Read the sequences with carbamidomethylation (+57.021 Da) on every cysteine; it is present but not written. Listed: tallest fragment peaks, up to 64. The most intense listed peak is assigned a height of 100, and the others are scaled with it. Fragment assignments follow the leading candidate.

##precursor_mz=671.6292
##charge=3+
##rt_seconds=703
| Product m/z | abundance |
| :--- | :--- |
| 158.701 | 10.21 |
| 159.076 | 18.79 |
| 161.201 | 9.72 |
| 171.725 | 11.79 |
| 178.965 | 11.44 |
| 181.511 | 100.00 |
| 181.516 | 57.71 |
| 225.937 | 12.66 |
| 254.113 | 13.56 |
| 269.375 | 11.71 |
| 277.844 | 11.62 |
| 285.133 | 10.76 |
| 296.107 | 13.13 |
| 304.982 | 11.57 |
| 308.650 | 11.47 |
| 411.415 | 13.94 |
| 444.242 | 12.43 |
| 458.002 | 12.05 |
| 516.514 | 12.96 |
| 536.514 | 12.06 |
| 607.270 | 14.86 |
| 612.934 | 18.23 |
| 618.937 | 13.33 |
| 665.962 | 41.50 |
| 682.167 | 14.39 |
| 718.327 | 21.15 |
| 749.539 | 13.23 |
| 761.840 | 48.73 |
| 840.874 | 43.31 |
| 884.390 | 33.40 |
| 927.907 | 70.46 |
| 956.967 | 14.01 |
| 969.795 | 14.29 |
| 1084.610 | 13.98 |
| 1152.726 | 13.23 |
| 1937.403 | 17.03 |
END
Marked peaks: 718.327 [y16²⁺], 761.840 [y17²⁺ +S], 840.874 [y19²⁺ +SA], 884.390 [y20²⁺ +S], 927.907 [y21²⁺ +S], 618.937 [y21³⁺], 159.076 [b2 +SA]
Shortlist:
1. SASSSASSSASSSGGDGGPGKER [tentative]
Observed mass: 2011.866 Da

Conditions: Origin (species): Chlamydomonas reinhardtii. Sample conditions: strain: CC-4422 (dhc1b-3, mt+); genotype: dhc1b-3 temperature-sensitive dynein-2 heavy chain mutant; material: cilia; treatment: 34 °C for 10 hours, in situ DSSO cross-linking; medium: Tris-acetate-phosphate (TAP); extract: DSSO cross-linked peptides, size exclusion chromatography fraction; fraction: SEC B12. Protein cleavage by trypsin. For these measurements the instrument was Orbitrap Eclipse.